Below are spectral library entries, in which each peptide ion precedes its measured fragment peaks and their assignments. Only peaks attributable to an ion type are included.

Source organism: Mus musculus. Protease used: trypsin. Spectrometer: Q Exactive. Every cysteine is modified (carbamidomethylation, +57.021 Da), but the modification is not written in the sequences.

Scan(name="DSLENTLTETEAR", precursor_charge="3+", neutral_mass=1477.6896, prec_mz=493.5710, peaks=[(102.055, 151, "E immonium"), (158.093, 60, "y1-NH3"), (173.129, 91, "internal-SL-CO"), (175.072, 300, "a2"), (175.119, 224, "y1"), (187.145, 77, "internal-TL-CO"), (197.129, 57, "internal-TL-H2O"), (201.124, 85, "internal-SL"), (203.067, 176, "b2"), (203.103, 98, "internal-TE-CO"), (213.086, 48, "internal-TE-H2O"), (215.139, 133, "internal-TL"), (216.098, 220, "internal-NT"), (226.083, 44, "internal-EN-H2O"), (229.128, 52, "y2-NH3"), (231.099, 127, "internal-TE"), (243.134, 92, "internal-LE"), (244.093, 83, "internal-EN"), (246.156, 400, "y2"), (298.139, 138, "b3-H2O"), (316.150, 45, "b3"), (327.130, 114, "internal-ENT-H2O"), (344.666, 49, "y6-H2O²⁺"), (345.140, 47, "internal-ENT"), (357.179, 65, "internal-LEN"), (375.199, 98, "y3"), (445.193, 49, "b4"), (476.246, 494, "y4"), (587.279, 111, "y5-H2O"), (605.289, 331, "y5"), (642.272, 102, "b6-H2O"), (660.281, 136, "b6"), (688.322, 143, "y6-H2O"), (706.338, 999, "y6"), (819.415, 66, "y7"), (902.454, 63, "y8-H2O")])
Confidence: confident

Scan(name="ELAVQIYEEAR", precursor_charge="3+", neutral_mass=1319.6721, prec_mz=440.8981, peaks=[(101.071, 163, "Q immonium"), (102.055, 92, "a1"), (112.087, 41, "R-NH3 immonium"), (136.076, 999, "Y immonium"), (143.118, 187, "internal-AV-CO"), (158.092, 73, "y1-NH3"), (171.113, 111, "internal-AV"), (175.119, 270, "y1"), (215.139, 116, "a2"), (225.123, 44, "b2-H2O"), (228.134, 97, "internal-VQ"), (229.130, 57, "y2-NH3"), (243.134, 71, "b2"), (246.156, 345, "y2"), (265.118, 66, "internal-YE-CO"), (293.113, 56, "internal-YE"), (296.160, 104, "b3-H2O"), (299.172, 104, "internal-AVQ"), (314.169, 176, "b3"), (334.157, 34, "y5²⁺"), (357.188, 46, "y3-H2O"), (375.197, 258, "y3"), (385.247, 42, "a4"), (395.229, 129, "b4-H2O"), (412.253, 38, "internal-LAVQ"), (413.240, 94, "b4"), (422.156, 45, "internal-YEE"), (445.725, 52, "y7-H2O²⁺"), (486.230, 88, "y4-H2O"), (504.242, 502, "y4"), (541.296, 34, "b5"), (667.305, 558, "y5"), (780.388, 170, "y6"), (891.425, 34, "y7-NH3")])
Confidence: confident

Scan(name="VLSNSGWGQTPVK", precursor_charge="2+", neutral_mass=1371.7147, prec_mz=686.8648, peaks=[(101.071, 48, "Q immonium"), (129.103, 69, "y1-H2O"), (130.086, 58, "y1-NH3"), (147.113, 142, "y1"), (159.091, 66, "W immonium"), (185.165, 999, "a2"), (201.124, 73, "internal-LS"), (202.082, 157, "internal-SN"), (213.160, 565, "b2"), (289.114, 62, "internal-SNS"), (300.192, 123, "b3"), (343.234, 364, "y3"), (396.224, 34, "b4-H2O"), (402.198, 40, "internal-LSNS"), (444.282, 187, "y4"), (471.246, 38, "y9-H2O²⁺"), (501.269, 54, "b5"), (528.758, 35, "y10-NH3²⁺"), (571.789, 69, "y11-H2O²⁺"), (628.821, 68, "y12-NH3²⁺"), (629.363, 504, "y6"), (637.328, 51, "y12²⁺"), (677.857, 78, "prec-H2O²⁺"), (678.363, 121, "prec-H2O²⁺ 13C"), (727.344, 34, "b7-NH3"), (815.442, 240, "y7"), (872.463, 421, "y8"), (959.495, 343, "y9"), (1056.510, 37, "y10-NH3"), (1073.535, 195, "y10"), (1142.551, 69, "y11-H2O"), (1143.546, 161, "y11-NH3"), (1160.570, 794, "y11")])
Confidence: confident